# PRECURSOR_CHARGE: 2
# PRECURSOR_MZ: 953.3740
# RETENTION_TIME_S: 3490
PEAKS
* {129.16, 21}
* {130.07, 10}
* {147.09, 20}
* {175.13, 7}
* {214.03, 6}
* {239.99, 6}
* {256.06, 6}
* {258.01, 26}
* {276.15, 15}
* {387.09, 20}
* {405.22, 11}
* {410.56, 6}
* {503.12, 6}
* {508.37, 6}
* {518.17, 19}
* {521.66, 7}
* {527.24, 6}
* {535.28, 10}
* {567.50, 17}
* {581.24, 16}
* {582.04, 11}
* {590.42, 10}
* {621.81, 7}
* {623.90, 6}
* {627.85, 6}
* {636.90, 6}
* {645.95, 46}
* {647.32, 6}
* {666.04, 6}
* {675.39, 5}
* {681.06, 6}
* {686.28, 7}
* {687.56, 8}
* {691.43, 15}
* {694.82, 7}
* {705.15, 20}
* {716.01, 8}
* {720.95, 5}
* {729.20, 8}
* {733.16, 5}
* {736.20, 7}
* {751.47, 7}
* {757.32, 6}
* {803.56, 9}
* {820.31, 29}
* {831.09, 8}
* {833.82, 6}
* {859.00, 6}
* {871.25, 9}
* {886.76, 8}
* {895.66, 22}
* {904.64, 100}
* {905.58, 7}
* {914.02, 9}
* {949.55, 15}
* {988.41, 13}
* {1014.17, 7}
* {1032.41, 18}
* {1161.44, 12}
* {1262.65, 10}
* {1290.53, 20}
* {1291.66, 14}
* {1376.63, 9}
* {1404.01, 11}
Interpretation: SSGSRDDDET(+79.97)EELEEK, 0.99
Modified residues: phosphorylation on T10
Molecular formula: C70H113N20O40P
Monoisotopic mass: 1904.7161 Da
Explained intensity: 58%
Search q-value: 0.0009
Protein's organism: Saccharomyces cerevisiae
Order not shown by the fragments: G3-D6, T10-E11, E15-K16
Peak assignments: 276.15 -> y2+; 405.22 -> y3+; 518.17 -> y4+; 647.32 -> y5+; 175.13 -> b2+; 590.42 -> b6+; 705.15 -> b7+; 820.31 -> b8+; 949.55 -> b9+; 129.16 -> y1-H2O+; 258.01 -> y2-H2O+; 387.09 -> y3-H2O+; 988.41 -> y8-H3PO4+; 214.03 -> b3-H2O+; 1032.41 -> b10-H3PO4+; 1161.44 -> b11-H3PO4+; 581.24 -> b11-H3PO4++; 1290.53 -> b12-H3PO4+; 645.95 -> b12-H3PO4++; 147.09 -> y1+ or a2+; 904.64 -> precursor-H3PO4++; 1291.66 -> b12-H3PO4+ isotope

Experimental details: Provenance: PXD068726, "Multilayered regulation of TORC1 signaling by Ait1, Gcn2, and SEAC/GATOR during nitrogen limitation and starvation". Species sampled: Saccharomyces cerevisiae. The enzyme used for digestion was trypsin. Spectra from Orbitrap Fusion Lumos. Expect fragment mass errors of up to 0.5 m/z.